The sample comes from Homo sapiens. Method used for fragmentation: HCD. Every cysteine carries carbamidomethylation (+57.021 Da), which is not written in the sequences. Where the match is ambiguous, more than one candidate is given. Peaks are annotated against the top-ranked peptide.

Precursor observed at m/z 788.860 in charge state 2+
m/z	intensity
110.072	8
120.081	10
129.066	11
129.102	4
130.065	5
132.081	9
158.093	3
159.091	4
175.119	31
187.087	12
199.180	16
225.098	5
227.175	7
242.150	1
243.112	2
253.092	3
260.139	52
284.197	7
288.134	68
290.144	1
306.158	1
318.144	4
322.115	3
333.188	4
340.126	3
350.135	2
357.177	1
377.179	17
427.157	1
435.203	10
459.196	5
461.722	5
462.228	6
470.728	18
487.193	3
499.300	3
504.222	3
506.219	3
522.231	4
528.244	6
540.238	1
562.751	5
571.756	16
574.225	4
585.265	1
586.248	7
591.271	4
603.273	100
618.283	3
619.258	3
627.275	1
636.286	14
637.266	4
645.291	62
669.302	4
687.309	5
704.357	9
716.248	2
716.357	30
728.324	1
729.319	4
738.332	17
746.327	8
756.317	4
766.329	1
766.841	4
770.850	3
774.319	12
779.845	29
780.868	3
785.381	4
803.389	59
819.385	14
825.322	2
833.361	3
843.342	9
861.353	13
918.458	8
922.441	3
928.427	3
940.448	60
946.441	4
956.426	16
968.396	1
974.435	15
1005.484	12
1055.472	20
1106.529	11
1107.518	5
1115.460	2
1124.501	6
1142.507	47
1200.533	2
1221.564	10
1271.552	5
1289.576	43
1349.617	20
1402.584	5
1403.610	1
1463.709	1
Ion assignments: y1 +R at 175.119; y2 +D at 290.144; y3 +S at 377.179; y4 +E at 506.219; y5 +P at 603.273; y6 +L at 716.357; y7 +S at 803.389; y8 +H at 940.448; y8++ at 470.728; y9 +D at 1055.472; y9++ at 528.244; y10 +S at 1142.507; y10++ at 571.756; y11 +F at 1289.576; y11++ at 645.291; y12++ +W at 738.332; b2 +TW at 288.134; b3 +F at 435.203; b4 +S at 522.231; b5 +D at 637.266; b6 +H at 774.319; b7 +S at 861.353; b8 +L at 974.435; b10 +PE at 1200.533; b12 +SD at 1402.584; y1-NH3 at 158.093; y5-H2O at 585.265; y5-NH3 at 586.248; y7-H2O at 785.381; y8-H2O at 922.441; y8-H2O++ at 461.722; y10-H2O at 1124.501; y10-H2O++ at 562.751; y11-H2O++ at 636.286; y12-H2O++ at 729.319; b4-H2O at 504.222; b6-H2O at 756.317; b7-H2O at 843.342; b8-H2O at 956.426; a2 at 260.139; a6 at 746.327; a7 at 833.361; a8 at 946.441; prec-H2O++ at 779.845; internal HS at 225.098; internal DH at 253.092; internal SDH-H2O at 322.115; internal SDH at 340.126; internal FSD at 350.135; internal SDHS at 427.157; internal FSDH at 487.193; imm(H) at 110.072; imm(F) at 120.081; imm(W) at 159.091; y8-H2O++ iso1 at 462.228
Rank 1: TWFSDHSLPESDR
Estimated confidence: 0.90
Mods: none | Bond coverage: 12 of 12 | Taxon: Homo sapiens | Observed mass: 1575.705 Da